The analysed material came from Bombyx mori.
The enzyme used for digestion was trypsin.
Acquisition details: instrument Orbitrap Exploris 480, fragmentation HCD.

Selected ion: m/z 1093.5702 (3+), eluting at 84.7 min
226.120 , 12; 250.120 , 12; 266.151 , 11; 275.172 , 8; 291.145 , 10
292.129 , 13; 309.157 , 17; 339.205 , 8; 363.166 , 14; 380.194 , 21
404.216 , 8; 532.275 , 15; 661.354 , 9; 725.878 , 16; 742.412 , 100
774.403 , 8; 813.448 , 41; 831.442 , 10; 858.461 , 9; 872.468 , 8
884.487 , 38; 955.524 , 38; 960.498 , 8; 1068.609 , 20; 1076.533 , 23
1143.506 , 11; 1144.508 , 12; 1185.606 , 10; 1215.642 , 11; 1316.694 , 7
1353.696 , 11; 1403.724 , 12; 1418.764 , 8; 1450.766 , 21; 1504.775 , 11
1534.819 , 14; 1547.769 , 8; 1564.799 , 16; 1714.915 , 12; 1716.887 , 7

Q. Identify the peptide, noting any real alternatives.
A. NPPAPQPAVHIQGQEPLTSTM(+15.99)LAAAPLQEQK
Chance of being right: 99%

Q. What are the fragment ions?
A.
- 226.120: PQ internal
- 266.151: PPA internal
- 275.172: y2+
- 291.145: b3-H2O+
- 292.129: b3-NH3+
- 309.157: b3+
- 339.205: PLQ internal
- 363.166: b4-NH3+
- 380.194: b4+
- 404.216: y3+
- 532.275: y4+
- 742.412: y6+
- 813.448: y7+
- 872.468: b9+
- 884.487: y8+
- 955.524: y9+
- 1068.609: y10+
- 1215.642: y11+
- 1316.694: y12+
- 1403.724: y13+
- 1504.775: y14+
- 1547.769: b15-NH3+
- 1564.799: b15+
- 1714.915: y16+

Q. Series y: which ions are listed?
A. y2, y3, y4, y6, y7, y8, y9, y10, y11, y12, y13, y14 and y16.

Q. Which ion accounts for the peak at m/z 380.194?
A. The ion b4+ gives the peak at m/z 380.194; it corresponds to the first 4 residues (NPPA), charge 1+.

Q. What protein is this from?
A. Polyadenylate-binding protein (A0A8R2MB21), residues 514 to 544; the same sequence is also encoded elsewhere (other genes: 1).